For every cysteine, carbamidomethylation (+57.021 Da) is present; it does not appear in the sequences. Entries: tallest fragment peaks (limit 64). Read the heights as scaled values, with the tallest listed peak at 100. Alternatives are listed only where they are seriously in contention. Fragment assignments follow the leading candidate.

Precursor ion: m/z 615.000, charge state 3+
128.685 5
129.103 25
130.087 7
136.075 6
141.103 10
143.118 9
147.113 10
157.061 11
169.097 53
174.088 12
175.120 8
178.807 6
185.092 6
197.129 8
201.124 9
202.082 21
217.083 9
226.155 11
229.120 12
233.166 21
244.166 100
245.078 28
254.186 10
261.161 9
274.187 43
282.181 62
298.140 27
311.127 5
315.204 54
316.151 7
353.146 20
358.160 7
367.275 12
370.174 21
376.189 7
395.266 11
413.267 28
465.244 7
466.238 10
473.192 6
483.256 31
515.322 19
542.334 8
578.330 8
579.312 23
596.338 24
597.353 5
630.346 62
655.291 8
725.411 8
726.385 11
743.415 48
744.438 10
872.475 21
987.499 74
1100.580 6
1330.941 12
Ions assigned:
147.11 → y1
244.17 → y2
315.20 → y3
515.32 → y5
630.35 → y6
872.48 → y8
987.50 → y9
202.08 → b2
370.17 → b4
483.26 → b5
596.34 → b6
743.42 → b7
129.10 → y1-H2O
130.09 → y1-NH3
226.16 → y2-H2O
353.15 → b4-NH3
465.24 → b5-H2O
466.24 → b5-NH3
578.33 → b6-H2O
579.31 → b6-NH3
726.39 → b7-NH3
174.09 → a2
141.10 → internal PA-CO
169.10 → internal PA
185.09 → internal SP
201.12 → internal SI
217.08 → internal DE-CO
229.12 → internal ID
233.17 → internal IF-CO
245.08 → internal DE
261.16 → internal IF
282.18 → internal PAI
298.14 → internal IDS-H2O
316.15 → internal IDS
358.16 → internal IDE
376.19 → internal FID
395.27 → internal PAII
473.19 → internal DEID
542.33 → internal PAIIF
Best candidate: NSPAIIFIDEIDSIAPK (confident, 99%)
Calculated mass: 1841.9775 Da
Matched intensity: 82%
Bonds covered: 12 of 16
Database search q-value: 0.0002
Protein's organism: Verticillium dahliae
Measured neutral mass: 1841.978 Da
Residues whose order the peaks leave open: N1-S2, P3-A4, E10-I11, S13-I14

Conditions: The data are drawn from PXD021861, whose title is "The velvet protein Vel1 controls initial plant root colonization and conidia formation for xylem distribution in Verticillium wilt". The sample comes from Verticillium dahliae JR2. Sample details: strain: JR2; material: mycelium; medium: potato dextrose medium; time: 72 h growth; extract: GFP-Trap affinity pull-down. Enzyme used for proteolysis: trypsin. These spectra were measured on Q Exactive HF. Fragments with a clear isotope pattern were recalculated as singly charged ions.